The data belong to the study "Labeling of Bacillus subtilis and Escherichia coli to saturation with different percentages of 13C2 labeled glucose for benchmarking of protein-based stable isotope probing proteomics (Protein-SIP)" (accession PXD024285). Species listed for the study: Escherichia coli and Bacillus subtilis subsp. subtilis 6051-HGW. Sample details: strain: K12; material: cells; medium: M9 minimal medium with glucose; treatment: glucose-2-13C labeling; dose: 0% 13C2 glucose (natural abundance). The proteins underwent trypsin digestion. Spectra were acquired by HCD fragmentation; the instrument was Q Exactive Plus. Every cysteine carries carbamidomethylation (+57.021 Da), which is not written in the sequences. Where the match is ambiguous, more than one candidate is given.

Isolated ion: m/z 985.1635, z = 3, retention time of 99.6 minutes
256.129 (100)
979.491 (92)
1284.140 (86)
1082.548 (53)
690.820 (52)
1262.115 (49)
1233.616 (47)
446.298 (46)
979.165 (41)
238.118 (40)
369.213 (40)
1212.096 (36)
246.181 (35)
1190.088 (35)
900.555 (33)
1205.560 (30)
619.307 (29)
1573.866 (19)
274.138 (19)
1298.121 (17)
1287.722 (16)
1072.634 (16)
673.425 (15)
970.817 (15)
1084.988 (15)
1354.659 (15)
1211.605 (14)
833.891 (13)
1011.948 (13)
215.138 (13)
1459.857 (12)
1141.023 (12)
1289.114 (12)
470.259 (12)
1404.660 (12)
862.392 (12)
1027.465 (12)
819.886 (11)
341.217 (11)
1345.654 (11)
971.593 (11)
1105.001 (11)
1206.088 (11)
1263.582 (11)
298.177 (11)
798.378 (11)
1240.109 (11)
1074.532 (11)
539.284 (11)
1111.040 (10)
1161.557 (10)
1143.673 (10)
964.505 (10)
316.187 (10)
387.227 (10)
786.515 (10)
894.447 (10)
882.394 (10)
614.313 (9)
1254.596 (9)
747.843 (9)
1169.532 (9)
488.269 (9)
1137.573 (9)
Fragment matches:
mz,ion
215.138,y4-NH3++
246.181,y2
256.129,b3-H2O
274.138,b3
298.177,int. TPV
316.187,int. TTI
341.217,int. VQI
369.213,b4-H2O
387.227,b4
446.298,y4
470.259,b5-H2O
488.269,b5
614.313,b7-H2O
673.425,y7
786.515,y8
900.555,y9
971.593,y10
979.165,parent-H2O+++
979.491,parent-NH3+++
1072.634,y11
1082.548,y22++
1143.673,y12
1190.088,y25++
1233.616,y26++
1284.140,y27++
1287.722,y14
1573.866,y17
Ranking:
- ATTITSGGTPVQIDNTAGSATANLGAVSLVK, carrying a calcium ion in place of two protons (+37.947 Da) at an undetermined site (90%)
Source protein: Flagellin (fliC, P04949)
Taxon: Escherichia coli